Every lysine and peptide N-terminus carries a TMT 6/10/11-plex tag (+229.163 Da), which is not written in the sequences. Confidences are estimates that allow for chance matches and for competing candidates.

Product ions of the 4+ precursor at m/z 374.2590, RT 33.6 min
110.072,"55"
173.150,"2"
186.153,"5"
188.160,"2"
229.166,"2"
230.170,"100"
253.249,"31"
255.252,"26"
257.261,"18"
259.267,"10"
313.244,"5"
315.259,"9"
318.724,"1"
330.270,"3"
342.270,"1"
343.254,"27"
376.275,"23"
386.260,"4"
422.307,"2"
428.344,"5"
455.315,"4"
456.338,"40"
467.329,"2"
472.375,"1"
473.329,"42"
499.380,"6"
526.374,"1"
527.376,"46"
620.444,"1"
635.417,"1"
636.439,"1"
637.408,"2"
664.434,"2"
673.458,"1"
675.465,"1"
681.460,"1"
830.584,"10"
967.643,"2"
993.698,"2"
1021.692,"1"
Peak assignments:
230.170 → cleaved tag
110.072 → immonium H
527.376 → b3
473.329 → y2
456.338 → b2
343.254 → b1
376.275 → y1
830.584 → y3
315.259 → a1
499.380 → a3
428.344 → a2
455.315 → y2-H2O
967.643 → y4
993.698 → a5
664.434 → b4
1021.692 → b5
636.439 → a4
Match: LLAHKPK
Confidence: 0.99
Calculated monoisotopic mass: 1493.0062 Da
Precursor error: +0.5 ppm
Intensity explained: 75%
Backbone bonds with an ion: 6 of 6
Residues whose order the peaks leave open: none

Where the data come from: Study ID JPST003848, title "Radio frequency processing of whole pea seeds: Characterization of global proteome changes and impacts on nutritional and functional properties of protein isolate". Organism(s): Lathyrus oleraceus subsp. oleraceus. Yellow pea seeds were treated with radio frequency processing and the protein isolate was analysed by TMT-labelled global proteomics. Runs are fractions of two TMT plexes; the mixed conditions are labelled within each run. Sample details: material: seed protein isolate. Digestion was done with trypsin. The instrument in this experiment was Q Exactive.